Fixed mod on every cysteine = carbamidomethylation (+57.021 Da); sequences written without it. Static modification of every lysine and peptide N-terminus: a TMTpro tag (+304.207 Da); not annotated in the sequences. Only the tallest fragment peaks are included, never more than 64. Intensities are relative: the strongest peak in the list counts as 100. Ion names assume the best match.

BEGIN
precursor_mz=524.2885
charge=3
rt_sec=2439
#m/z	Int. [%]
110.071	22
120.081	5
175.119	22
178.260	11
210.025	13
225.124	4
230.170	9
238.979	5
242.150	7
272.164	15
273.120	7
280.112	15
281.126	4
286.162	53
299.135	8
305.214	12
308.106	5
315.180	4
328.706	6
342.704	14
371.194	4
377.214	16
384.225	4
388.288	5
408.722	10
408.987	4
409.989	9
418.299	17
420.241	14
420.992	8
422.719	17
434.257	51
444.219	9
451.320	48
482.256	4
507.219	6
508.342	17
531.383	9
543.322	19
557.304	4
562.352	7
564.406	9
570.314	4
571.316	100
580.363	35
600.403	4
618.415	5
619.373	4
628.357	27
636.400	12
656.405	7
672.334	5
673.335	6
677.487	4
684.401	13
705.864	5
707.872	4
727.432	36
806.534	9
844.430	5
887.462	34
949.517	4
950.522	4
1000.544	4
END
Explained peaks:
451.320  y1
580.363  y2
727.432  y3
887.462  y4
1000.544  y5
434.257  b1
571.316  b2
286.162  b2++
684.401  b3
342.704  b3++
844.430  b4
422.719  b4++
562.352  y2-H2O
543.322  a2
656.405  a3
280.112  int CF-CO
308.106  int CF
110.071  immonium H
120.081  immonium F
305.214  intact tag
Best hit: EHICFEK
Match confidence: 99%
Other candidates: -
Mods: only the fixed ones | Elemental formula: C58[13C]14H113N13[15N]4O19S | Bonds covered: 6 of 6 | Source protein: Oxidoreductase NAD-binding domain-containing protein 1 (Oxnad1, Q8VE38) | Residues: 303-309 | Species: Mus musculus | Order not fixed by the main ion series: none

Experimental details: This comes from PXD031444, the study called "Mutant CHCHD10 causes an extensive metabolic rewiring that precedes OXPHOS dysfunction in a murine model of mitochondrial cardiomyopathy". The sample comes from Mus musculus. Sample details: material: heart. Proteolysis was carried out with trypsin. Acquired on Orbitrap Fusion Lumos with HCD.